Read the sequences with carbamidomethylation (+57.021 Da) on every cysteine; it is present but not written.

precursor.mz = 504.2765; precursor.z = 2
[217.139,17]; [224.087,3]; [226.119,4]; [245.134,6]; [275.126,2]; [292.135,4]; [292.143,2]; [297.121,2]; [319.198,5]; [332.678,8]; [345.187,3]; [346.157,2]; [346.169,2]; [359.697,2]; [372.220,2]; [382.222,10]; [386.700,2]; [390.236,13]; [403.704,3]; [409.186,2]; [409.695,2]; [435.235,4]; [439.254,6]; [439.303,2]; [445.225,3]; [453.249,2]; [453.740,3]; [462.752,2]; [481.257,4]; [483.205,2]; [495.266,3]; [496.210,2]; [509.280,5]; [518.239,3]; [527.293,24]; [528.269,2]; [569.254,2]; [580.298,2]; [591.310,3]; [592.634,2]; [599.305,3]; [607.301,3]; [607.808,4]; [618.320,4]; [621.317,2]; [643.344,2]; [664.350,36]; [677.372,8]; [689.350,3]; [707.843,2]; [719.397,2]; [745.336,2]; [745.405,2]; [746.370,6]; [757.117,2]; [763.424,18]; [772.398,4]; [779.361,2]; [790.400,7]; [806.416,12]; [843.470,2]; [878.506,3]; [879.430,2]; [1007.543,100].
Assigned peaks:
  217.139 a2+
  245.134 b2+
  275.126 int(HH)
  319.198 y3+
  332.678 y6++
  345.187 b6++
  372.220 y4-H2O+
  386.700 b7-H2O++
  390.236 y4+
  481.257 b4+
  495.266 precursor-H2O++
  509.280 y5-H2O+
  527.293 y5+
  618.320 b5+
  664.350 y6+
  689.350 b6+
  745.405 y7-H2O+
  763.424 y7+
  772.398 b7-H2O+
  790.400 b7+
  1007.543 precursor+
Best candidate: MLVHHATAK (confidence 99%)
PTMs: none | Chemical formula: C44H74N14O11S | Calculated monoisotopic mass: 1006.5382 Da | Bonds covered: 6 of 8 | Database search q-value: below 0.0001 | Taxon: Akkermansia muciniphila

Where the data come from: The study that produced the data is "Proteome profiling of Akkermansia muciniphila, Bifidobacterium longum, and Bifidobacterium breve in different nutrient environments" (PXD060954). Sample organism: Akkermansia muciniphila ATCC BAA-835. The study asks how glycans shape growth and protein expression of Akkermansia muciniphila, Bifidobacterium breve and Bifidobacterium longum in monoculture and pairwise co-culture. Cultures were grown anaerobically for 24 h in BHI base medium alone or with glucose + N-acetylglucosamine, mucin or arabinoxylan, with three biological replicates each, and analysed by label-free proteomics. Experimental condition: strain: ATCC BAA-835; treatment: monoculture; medium: BHI base medium; material: cell pellet; time: 24 h. Digestion: trypsin. The instrument was timsTOF Pro.